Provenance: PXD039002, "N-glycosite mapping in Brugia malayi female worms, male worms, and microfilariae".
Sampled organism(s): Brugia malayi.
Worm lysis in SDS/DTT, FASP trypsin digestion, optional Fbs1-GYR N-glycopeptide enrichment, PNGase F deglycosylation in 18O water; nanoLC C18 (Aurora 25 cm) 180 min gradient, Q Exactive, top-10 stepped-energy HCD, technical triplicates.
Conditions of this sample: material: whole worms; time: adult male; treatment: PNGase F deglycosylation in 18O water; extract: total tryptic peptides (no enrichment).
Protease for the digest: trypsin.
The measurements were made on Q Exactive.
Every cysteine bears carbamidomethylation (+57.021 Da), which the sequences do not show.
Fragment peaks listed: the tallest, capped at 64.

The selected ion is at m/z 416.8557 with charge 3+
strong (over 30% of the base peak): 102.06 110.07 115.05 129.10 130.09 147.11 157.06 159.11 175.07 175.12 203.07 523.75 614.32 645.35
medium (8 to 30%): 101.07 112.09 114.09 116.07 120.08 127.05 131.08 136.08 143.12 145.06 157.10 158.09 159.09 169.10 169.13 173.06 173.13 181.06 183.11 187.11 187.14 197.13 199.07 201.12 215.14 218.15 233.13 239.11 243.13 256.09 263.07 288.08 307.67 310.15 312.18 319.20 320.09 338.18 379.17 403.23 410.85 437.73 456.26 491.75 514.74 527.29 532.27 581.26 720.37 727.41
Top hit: SDGDM(+15.99)ISAHTAK
Conf.: 99%
Mods: oxidation on M5 | Formula: C49H81N15O21S | Calculated mass: 1247.5452 Da | Precursor error: +0.0 ppm | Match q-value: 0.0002
What each peak is:
y(1) 147.11
y(2) 218.15
y(3) 319.20
y(4) 456.26
y(5) 527.29
y(6) 614.32
y(6)^2 307.67
y(7) 727.41
y(8)^2 437.73
y(10)^2 523.75
y(11)^2 581.26
b(2) 203.07
y(1)-18 129.10
y(1)-17 130.09
y(2)-17 201.12
y(10)-64^2 491.75
y(10)-18^2 514.74
a(2) 175.07
parent-18^3 410.85
int. DGD 288.08
int. AHT 310.15
int. GDM(+15.99) 320.09
imm H 110.07